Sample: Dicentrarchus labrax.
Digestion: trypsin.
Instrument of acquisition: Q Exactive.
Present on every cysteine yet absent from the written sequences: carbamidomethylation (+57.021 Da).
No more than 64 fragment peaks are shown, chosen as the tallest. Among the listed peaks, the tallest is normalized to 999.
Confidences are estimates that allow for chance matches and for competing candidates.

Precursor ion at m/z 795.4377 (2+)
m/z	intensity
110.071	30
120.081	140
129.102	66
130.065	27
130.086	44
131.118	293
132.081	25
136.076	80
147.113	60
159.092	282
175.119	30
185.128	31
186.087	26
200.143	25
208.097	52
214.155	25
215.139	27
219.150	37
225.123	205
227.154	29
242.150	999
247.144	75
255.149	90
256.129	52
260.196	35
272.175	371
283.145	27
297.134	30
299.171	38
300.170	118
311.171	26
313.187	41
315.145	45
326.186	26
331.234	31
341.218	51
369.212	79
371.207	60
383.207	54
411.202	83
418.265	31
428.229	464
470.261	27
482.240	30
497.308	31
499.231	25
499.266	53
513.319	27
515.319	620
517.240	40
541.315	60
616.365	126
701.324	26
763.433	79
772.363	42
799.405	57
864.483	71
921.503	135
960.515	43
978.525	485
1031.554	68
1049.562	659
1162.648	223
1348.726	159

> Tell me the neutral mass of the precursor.
Neutral mass = 2 × (m/z − 1.00728) = 1588.861 Da.

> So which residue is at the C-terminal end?
It is lysine (K).

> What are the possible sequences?
LQWIAGGTFTPSALK
Probability correct: 0.99

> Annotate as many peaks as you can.
147.113,y1
260.196,y2
331.234,y3
418.265,y4
515.319,y5
616.365,y6
763.433,y7
864.483,y8
921.503,y9
978.525,y10
1049.562,y11
1162.648,y12
1348.726,y13
242.150,b2
428.229,b3
541.315,b4
129.102,y1-H2O
130.086,y1-NH3
497.308,y5-H2O
960.515,y10-H2O
1031.554,y11-H2O
225.123,b2-NH3
411.202,b3-NH3
214.155,a2
513.319,a4
185.128,internal-IA
186.087,internal-AGG
256.129,internal-PSA
272.175,internal-WI-CO
299.171,internal-IAGG
300.170,internal-WI
315.145,internal-QW
369.212,internal-PSAL
371.207,internal-WIA
499.266,internal-QWIA
120.081,F immonium
159.092,W immonium

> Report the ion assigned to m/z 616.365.
That's y6 at m/z 616.365, in other words the last 6 residues (TPSALK), charge 1+.